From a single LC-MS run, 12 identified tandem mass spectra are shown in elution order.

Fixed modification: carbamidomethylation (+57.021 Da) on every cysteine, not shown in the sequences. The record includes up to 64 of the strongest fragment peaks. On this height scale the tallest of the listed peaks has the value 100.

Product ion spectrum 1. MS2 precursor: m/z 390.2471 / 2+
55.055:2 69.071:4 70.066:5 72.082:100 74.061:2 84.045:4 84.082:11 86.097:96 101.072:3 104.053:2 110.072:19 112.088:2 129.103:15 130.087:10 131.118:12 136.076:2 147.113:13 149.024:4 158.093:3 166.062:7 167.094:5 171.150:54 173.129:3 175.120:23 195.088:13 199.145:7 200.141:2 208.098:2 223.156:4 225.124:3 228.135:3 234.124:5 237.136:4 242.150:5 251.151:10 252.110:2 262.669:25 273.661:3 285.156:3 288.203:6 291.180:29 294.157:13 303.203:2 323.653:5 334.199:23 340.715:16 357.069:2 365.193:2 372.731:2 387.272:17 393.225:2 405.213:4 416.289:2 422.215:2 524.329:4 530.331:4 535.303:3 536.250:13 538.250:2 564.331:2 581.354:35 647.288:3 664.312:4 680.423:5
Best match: VVGHVLR (prob. 99%)
Theoretical neutral mass: 778.4814 Da
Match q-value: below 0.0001
Residues the ladder does not order: none
Assignments: {"y1 +R": 175.12, "y2 +L": 288.20, "y3 +V": 387.27, "y4 +H": 524.33, "y4++": 262.67, "y5 +G": 581.35, "y5++": 291.18, "y6 +V": 680.42, "y6++": 340.72, "b2 +VV": 199.15, "b4 +GH": 393.23, "y1-NH3": 158.09, "y5-NH3": 564.33, "a2": 171.15, "internal-GH-CO": 167.09, "internal-GH": 195.09, "internal-HV": 237.14, "internal-VGH": 294.16, "immonium V": 72.08, "immonium L/I": 86.10, "immonium H": 110.07, "immonium R-NH3": 112.09}

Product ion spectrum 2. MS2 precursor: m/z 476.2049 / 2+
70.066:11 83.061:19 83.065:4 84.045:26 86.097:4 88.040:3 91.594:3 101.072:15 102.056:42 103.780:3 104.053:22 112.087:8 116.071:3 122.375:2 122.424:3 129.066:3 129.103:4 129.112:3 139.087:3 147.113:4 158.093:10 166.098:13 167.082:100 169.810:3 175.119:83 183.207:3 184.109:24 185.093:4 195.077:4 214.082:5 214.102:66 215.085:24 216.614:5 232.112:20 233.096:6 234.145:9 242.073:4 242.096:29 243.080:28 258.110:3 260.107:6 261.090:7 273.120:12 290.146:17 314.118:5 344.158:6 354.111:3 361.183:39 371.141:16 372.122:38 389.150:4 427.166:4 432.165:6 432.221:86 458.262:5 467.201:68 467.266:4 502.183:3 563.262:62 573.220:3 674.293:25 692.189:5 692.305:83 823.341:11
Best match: QMEMAADR (prob. 99%)
Theoretical neutral mass: 950.3950 Da
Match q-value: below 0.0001
Residues the ladder does not order: none
Assignments: {"y1 +R": 175.12, "y2 +D": 290.15, "y3 +A": 361.18, "y4 +A": 432.22, "y4++": 216.61, "y5 +M": 563.26, "y6 +E": 692.31, "y7 +M": 823.34, "b2 +QM": 260.11, "b3 +E": 389.15, "y1-NH3": 158.09, "y2-NH3": 273.12, "y3-NH3": 344.16, "y6-H2O": 674.29, "b2-H2O": 242.10, "b2-NH3": 243.08, "b3-H2O": 371.14, "b3-NH3": 372.12, "b4-H2O": 502.18, "b5-H2O": 573.22, "a1": 101.07, "a2": 232.11, "prec-H2O++": 467.20, "internal-ME-CO": 233.10, "internal-AAD": 258.11, "internal-ME": 261.09, "immonium E-H2O": 84.05, "immonium D": 88.04, "immonium E": 102.06, "immonium M": 104.05, "immonium R-NH3": 112.09, "immonium R": 129.11}

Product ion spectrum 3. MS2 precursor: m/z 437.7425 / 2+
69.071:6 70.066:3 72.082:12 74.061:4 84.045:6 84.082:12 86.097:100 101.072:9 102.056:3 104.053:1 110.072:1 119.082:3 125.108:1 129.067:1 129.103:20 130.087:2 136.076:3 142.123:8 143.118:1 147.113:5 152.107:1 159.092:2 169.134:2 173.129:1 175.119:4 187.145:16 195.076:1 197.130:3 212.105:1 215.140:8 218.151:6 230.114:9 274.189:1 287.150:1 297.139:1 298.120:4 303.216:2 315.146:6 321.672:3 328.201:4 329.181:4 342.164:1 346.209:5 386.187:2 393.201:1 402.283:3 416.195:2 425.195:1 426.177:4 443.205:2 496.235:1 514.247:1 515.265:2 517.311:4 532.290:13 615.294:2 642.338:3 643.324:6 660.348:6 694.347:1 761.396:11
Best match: ITQWQAK (prob. 99%)
Theoretical neutral mass: 873.4709 Da
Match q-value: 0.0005
Residues the ladder does not order: none
Assignments: {"y1 +K": 147.11, "y2 +A": 218.15, "y3 +Q": 346.21, "y4 +W": 532.29, "y5 +Q": 660.35, "y6 +T": 761.40, "b2 +IT": 215.14, "y1-H2O": 129.10, "y1-NH3": 130.09, "y3-H2O": 328.20, "y3-NH3": 329.18, "y4-NH3": 515.27, "y5-NH3": 643.32, "b2-H2O": 197.13, "a2": 187.15, "internal-TQ-H2O": 212.11, "internal-TQ": 230.11, "internal-QW-CO": 287.15, "internal-QW": 315.15, "internal-WQA": 386.19, "internal-TQW": 416.20, "internal-QWQ": 443.21, "immonium T": 74.06, "immonium Q-NH3": 84.05, "immonium K-NH3": 84.08, "immonium L/I": 86.10, "immonium Q": 101.07, "immonium W": 159.09}

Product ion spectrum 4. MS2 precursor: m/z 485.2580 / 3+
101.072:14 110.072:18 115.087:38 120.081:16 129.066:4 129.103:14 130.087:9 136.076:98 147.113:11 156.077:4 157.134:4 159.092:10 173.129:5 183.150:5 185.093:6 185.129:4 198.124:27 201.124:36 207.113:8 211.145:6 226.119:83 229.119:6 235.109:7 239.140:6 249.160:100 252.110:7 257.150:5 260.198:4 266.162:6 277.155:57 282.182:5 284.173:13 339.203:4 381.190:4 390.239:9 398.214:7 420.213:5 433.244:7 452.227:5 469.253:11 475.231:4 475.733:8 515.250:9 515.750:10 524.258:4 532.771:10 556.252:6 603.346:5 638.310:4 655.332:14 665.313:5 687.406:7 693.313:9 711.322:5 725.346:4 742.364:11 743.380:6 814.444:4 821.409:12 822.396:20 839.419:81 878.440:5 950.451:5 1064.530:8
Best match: IYIPQPSWANHK (prob. 99%)
Theoretical neutral mass: 1452.7514 Da
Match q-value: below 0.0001
Residues the ladder does not order: I1-Y2, P4-Q5
Assignments: {"y1 +K": 147.11, "y2 +H": 284.17, "y3 +N": 398.21, "y4 +A": 469.25, "y5 +W": 655.33, "y6 +S": 742.36, "y7 +P": 839.42, "y7++": 420.21, "y9 +PQ": 1064.53, "y9++": 532.77, "b2 +IY": 277.16, "b3 +I": 390.24, "y1-H2O": 129.10, "y1-NH3": 130.09, "y2-H2O": 266.16, "y3-NH3": 381.19, "y4-NH3": 452.23, "y5-NH3": 638.31, "y7-H2O": 821.41, "y7-NH3": 822.40, "y8-NH3": 950.45, "y8-NH3++": 475.73, "y9-NH3++": 524.26, "a2": 249.16, "internal-IP-CO": 183.15, "internal-PS": 185.09, "internal-PQ-CO": 198.12, "internal-IP": 211.15, "internal-PQ": 226.12, "internal-NH": 252.11, "internal-IPQ": 339.20, "internal-PSWAN": 556.25, "internal-PSWANH": 693.31, "immonium Q": 101.07, "immonium H": 110.07, "immonium Y": 136.08, "immonium W": 159.09}

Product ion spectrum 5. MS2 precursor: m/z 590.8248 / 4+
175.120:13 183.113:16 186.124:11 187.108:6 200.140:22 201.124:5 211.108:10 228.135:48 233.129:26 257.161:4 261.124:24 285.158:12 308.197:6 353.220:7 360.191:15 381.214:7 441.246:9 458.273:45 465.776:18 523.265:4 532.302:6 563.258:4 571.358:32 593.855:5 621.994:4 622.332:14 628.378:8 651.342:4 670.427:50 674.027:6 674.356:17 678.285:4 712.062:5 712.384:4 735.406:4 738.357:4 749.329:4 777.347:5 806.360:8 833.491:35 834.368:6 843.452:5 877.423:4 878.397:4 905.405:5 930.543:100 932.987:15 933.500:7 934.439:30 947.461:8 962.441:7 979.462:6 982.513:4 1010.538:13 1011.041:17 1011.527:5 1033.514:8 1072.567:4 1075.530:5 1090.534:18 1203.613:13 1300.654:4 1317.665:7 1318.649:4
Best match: INLGVGAYRDDAGKPYVLPSVR (prob. 90%)
Theoretical neutral mass: 2359.2648 Da
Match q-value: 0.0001
Residues the ladder does not order: I1-N2, G4-V5, G6-D11, A12-K14, P19-V21
Assignments: {"y1 +R": 175.12, "y4 +PSV": 458.27, "y5 +L": 571.36, "y6 +V": 670.43, "y7 +Y": 833.49, "y8 +P": 930.54, "y8++": 465.78, "y11++ +AGK": 593.86, "y17+++": 621.99, "y19++ +GV": 1010.54, "y19+++": 674.03, "b2 +IN": 228.14, "y2-NH3": 257.16, "y4-NH3": 441.25, "b2-NH3": 211.11, "b4-NH3": 381.21, "a2": 200.14, "internal-GK": 186.12, "internal-SV": 187.11, "internal-PY-CO": 233.13, "internal-PY": 261.12, "internal-NLG": 285.16, "internal-PYV": 360.19, "y19++ isotope": 1011.04}

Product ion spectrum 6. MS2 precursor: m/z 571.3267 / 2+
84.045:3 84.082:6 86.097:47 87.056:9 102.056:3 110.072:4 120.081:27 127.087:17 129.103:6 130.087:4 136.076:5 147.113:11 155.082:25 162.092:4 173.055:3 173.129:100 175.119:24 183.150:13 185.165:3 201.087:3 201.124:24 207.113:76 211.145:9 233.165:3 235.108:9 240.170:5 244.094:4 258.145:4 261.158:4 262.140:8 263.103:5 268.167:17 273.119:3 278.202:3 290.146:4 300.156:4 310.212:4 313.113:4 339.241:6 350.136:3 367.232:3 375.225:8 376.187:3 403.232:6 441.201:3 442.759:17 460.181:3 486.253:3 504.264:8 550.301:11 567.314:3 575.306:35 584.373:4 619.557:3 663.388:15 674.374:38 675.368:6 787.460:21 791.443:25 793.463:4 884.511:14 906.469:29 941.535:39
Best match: SLGPLVAELDK (prob. 99%)
Theoretical neutral mass: 1140.6390 Da
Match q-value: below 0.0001
Residues the ladder does not order: S1-L2
Assignments: {"y1 +K": 147.11, "y2 +D": 262.14, "y3 +L": 375.23, "y4 +E": 504.26, "y5 +A": 575.31, "y6 +V": 674.37, "y7 +L": 787.46, "y8 +P": 884.51, "y8++": 442.76, "y9 +G": 941.54, "b2 +SL": 201.12, "b3 +G": 258.15, "y1-H2O": 129.10, "y1-NH3": 130.09, "y4-H2O": 486.25, "a2": 173.13, "internal-GP-CO": 127.09, "internal-GP": 155.08, "internal-PL-CO": 183.15, "internal-AE": 201.09, "internal-PL": 211.15, "internal-LGP": 268.17, "internal-VAE": 300.16, "internal-PLV": 310.21, "internal-GPLV": 367.23, "immonium E-H2O": 84.05, "immonium K-NH3": 84.08, "immonium L/I": 86.10, "immonium E": 102.06}

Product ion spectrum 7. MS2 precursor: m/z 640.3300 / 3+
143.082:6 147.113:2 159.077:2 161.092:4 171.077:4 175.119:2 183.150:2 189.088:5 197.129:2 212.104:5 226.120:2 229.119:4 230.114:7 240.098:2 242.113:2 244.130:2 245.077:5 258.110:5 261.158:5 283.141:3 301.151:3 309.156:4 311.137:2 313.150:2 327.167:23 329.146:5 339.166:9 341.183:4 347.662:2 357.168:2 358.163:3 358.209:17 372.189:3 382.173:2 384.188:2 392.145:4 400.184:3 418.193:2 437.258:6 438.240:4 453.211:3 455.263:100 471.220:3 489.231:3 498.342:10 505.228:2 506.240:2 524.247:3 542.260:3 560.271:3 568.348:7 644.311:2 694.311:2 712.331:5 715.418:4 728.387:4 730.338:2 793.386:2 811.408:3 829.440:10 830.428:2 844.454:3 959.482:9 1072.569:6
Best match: STSAAAATSVLDEFLPPNK (prob. 99%)
Theoretical neutral mass: 1917.9684 Da
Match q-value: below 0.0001
Residues the ladder does not order: S1-T2, S3-A5, T8-V10
Assignments: {"y1 +K": 147.11, "y2 +N": 261.16, "y3 +P": 358.21, "y4 +P": 455.26, "y5 +L": 568.35, "y6 +F": 715.42, "y7 +E": 844.45, "y8 +D": 959.48, "y9 +L": 1072.57, "b2 +ST": 189.09, "b5 +SAA": 418.19, "b6 +A": 489.23, "b7 +A": 560.27, "y2-NH3": 244.13, "y3-NH3": 341.18, "y4-NH3": 438.24, "b2-H2O": 171.08, "b3-H2O": 258.11, "b4-H2O": 329.15, "b5-H2O": 400.18, "b6-H2O": 471.22, "b7-H2O": 542.26, "b9-H2O": 730.34, "a2": 161.09, "internal-AA": 143.08, "internal-SA": 159.08, "internal-PN": 212.10, "internal-LD": 229.12, "internal-SAA": 230.11, "internal-DE": 245.08, "internal-SAAA": 301.15, "internal-PPN": 309.16, "internal-LDE": 358.16, "internal-DEF": 392.15, "internal-LDEF": 505.23}

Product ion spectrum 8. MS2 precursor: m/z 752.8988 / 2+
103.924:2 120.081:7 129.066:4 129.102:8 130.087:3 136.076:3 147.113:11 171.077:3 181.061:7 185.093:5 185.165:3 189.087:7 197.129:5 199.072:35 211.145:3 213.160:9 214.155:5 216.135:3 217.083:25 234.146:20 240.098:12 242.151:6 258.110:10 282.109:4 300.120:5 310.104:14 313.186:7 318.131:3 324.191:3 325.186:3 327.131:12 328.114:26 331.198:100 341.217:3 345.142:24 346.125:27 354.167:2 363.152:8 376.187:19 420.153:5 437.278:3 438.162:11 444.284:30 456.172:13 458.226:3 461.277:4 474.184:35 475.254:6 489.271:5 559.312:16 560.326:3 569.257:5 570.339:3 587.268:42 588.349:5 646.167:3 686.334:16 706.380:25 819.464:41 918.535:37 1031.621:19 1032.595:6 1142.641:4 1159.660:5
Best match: [Acetyl]-SSEQLVLFDLPSK (prob. 99%)
Theoretical neutral mass: 1503.7821 Da
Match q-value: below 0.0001
Residues the ladder does not order: S1-S2
Assignments: {"y1 +K": 147.11, "y2 +S": 234.15, "y3 +P": 331.20, "y4 +L": 444.28, "y5 +D": 559.31, "y6 +F": 706.38, "y7 +L": 819.46, "y8 +V": 918.54, "y9 +L": 1031.62, "b2 +[Acetyl]-SS": 217.08, "b3 +E": 346.13, "b4 +Q": 474.18, "b5 +L": 587.27, "b6 +V": 686.33, "y1-H2O": 129.10, "y1-NH3": 130.09, "y2-H2O": 216.14, "y3-H2O": 313.19, "y10-NH3": 1142.64, "b2-H2O": 199.07, "b3-H2O": 328.11, "b4-H2O": 456.17, "b5-H2O": 569.26, "a2": 189.09, "a3": 318.13, "internal-PS": 185.09, "internal-LV-CO": 185.17, "internal-LP": 211.15, "internal-LV": 213.16, "internal-QL-CO": 214.16, "internal-EQ-H2O": 240.10, "internal-QL": 242.15, "internal-EQ": 258.11, "internal-SEQ-H2O": 327.13, "internal-QLV": 341.22, "internal-SEQ": 345.14, "internal-LFD": 376.19, "internal-SEQL": 458.23, "internal-VLFD": 475.25, "internal-LFDL": 489.27, "immonium F": 120.08}

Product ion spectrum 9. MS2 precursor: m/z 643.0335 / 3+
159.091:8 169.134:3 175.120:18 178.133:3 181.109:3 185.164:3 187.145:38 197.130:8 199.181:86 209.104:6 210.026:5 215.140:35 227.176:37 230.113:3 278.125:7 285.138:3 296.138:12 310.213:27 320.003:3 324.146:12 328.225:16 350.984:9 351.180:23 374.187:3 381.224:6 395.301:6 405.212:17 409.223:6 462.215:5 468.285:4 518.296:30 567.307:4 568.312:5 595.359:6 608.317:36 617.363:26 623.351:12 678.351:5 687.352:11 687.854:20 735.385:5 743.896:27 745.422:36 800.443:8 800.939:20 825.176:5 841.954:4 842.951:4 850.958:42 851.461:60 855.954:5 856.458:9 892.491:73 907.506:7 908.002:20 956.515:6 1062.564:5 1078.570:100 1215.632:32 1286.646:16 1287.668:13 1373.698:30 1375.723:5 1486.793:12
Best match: ILTLLSAHWFQVLTER (prob. 99%)
Theoretical neutral mass: 1926.0727 Da
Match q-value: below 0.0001
Residues the ladder does not order: S6-A7, T14-E15
Assignments: {"y1 +R": 175.12, "y3 +TE": 405.21, "y4 +L": 518.30, "y5 +V": 617.36, "y6 +Q": 745.42, "y7 +F": 892.49, "y8 +W": 1078.57, "y9 +H": 1215.63, "y9++": 608.32, "y11 +SA": 1373.70, "y11++": 687.35, "y12 +L": 1486.79, "y12++": 743.90, "y13++ +L": 800.44, "y14++ +T": 850.96, "y15++ +L": 907.51, "b2 +IL": 227.18, "b3 +T": 328.23, "y11-H2O++": 678.35, "y12-NH3++": 735.39, "y14-H2O++": 841.95, "b3-H2O": 310.21, "a2": 199.18, "internal-AH-CO": 181.11, "internal-LT-CO": 187.15, "internal-LT-H2O": 197.13, "internal-AH": 209.10, "internal-LT": 215.14, "internal-SAH-H2O": 278.13, "internal-SAH": 296.14, "internal-HW": 324.15, "internal-LSAH": 409.22, "internal-WFQ": 462.22, "immonium W": 159.09, "y14++ isotope": 851.46}

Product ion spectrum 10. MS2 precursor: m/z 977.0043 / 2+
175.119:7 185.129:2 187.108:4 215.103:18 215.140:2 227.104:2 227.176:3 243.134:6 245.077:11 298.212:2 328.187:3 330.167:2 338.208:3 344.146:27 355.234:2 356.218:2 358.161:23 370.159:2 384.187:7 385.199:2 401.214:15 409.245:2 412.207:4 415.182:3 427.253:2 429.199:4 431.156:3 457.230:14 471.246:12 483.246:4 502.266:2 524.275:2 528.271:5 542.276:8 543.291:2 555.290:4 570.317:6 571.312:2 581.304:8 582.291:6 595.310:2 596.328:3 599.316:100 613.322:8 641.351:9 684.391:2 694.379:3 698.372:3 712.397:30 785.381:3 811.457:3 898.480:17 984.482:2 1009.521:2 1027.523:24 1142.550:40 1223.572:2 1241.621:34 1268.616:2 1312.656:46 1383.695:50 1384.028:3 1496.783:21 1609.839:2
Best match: VDELLAAVDEWIPTPER (prob. 99%)
Theoretical neutral mass: 1951.9891 Da
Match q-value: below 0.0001
Residues the ladder does not order: V1-D2, A7-V8, W11-I12, P15-E16
Assignments: {"y1 +R": 175.12, "y3 +PE": 401.21, "y4 +T": 502.27, "y5 +P": 599.32, "y7 +WI": 898.48, "y8 +E": 1027.52, "y9 +D": 1142.55, "y11 +AV": 1312.66, "y12 +A": 1383.70, "y13 +L": 1496.78, "b2 +VD": 215.10, "b3 +E": 344.15, "b4 +L": 457.23, "b5 +L": 570.32, "b6 +A": 641.35, "b8 +AV": 811.46, "y3-NH3": 384.19, "y5-H2O": 581.30, "y5-NH3": 582.29, "y8-H2O": 1009.52, "b7-H2O": 694.38, "a2": 187.11, "internal-LA": 185.13, "internal-EL-CO": 215.14, "internal-PE": 227.10, "internal-LL": 227.18, "internal-EL": 243.13, "internal-DE": 245.08, "internal-LLA": 298.21, "internal-ELL-H2O": 338.21, "internal-LAAV": 355.23, "internal-ELL": 356.22, "internal-DEL": 358.16, "internal-IPTP": 409.25, "internal-AVDE": 415.18, "internal-ELLA": 427.25, "internal-DEW": 431.16, "internal-DELL": 471.25}

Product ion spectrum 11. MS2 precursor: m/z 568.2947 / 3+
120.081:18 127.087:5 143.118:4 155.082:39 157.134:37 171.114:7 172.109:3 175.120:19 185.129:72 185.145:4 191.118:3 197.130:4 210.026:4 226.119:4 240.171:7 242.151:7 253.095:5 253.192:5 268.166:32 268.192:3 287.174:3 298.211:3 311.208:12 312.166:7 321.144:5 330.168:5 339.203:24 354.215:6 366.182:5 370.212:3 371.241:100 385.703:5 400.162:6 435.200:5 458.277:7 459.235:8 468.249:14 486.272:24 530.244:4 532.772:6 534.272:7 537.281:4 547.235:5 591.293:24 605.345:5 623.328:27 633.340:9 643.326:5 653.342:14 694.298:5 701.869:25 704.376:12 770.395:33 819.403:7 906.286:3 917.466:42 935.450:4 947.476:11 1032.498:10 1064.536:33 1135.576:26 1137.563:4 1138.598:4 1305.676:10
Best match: TDLAELIGADLGVMER (prob. 90%)
Theoretical neutral mass: 1701.8607 Da
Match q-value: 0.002
Residues the ladder does not order: T1-L3, A4-E5, G8-A9, M14-E15
Assignments: {"y1 +R": 175.12, "y3 +ME": 435.20, "y4 +V": 534.27, "y5 +G": 591.29, "y6 +L": 704.38, "y7 +D": 819.40, "y9 +GA": 947.48, "b3 +TDL": 330.17, "b5 +AE": 530.24, "b6 +L": 643.33}
Likely co-fragmented peptide: IALPGLAFFFHDPVR, 3+, precursor 567.32. Ions: b2 185.13, b3 298.21, y3 371.24, y4 486.27, y5 623.33, y6 770.40, y7 917.47, y8 1064.54, y9 1135.58, y11 1305.68

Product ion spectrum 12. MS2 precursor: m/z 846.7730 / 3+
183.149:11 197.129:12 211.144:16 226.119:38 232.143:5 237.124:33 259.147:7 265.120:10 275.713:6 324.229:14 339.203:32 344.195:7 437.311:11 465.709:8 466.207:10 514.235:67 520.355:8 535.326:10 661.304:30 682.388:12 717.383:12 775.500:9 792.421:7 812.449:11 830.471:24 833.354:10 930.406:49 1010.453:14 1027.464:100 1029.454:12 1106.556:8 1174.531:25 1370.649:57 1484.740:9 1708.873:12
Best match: TYEPILLPQLPVFPPGDWNEGR (prob. 90%)
Theoretical neutral mass: 2537.2955 Da
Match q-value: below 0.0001
Residues the ladder does not order: T1-Y2, E3-L6, P8-L10, P11-V12, G16-D17, W18-E20, G21-R22
Assignments: {"y2 +GR": 232.14, "y5 +WNE": 661.30, "y7 +GD": 833.35, "y8 +P": 930.41, "y8++": 465.71, "y9 +P": 1027.46, "y9++": 514.24, "y10 +F": 1174.53, "y12 +PV": 1370.65, "y15 +PQL": 1708.87, "b2 +TY": 265.12, "b6": 717.38, "b7 +L": 830.47, "b7-H2O": 812.45, "a2": 237.12, "internal-PI-CO": 183.15, "internal-PV": 197.13, "internal-PI": 211.14, "internal-PQ": 226.12, "internal-PIL": 324.23, "internal-LPQ": 339.20, "internal-PVF": 344.20, "internal-PILL": 437.31, "internal-PQLPV": 535.33}

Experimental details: Sampled organism(s): Fusarium graminearum. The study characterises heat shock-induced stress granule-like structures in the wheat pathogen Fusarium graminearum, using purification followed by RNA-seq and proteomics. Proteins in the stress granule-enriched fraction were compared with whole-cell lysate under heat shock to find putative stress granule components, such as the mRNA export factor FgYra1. Experimental condition: extract: stress granule-enriched fraction. The proteins had been digested by trypsin. Which instrument? Q Exactive.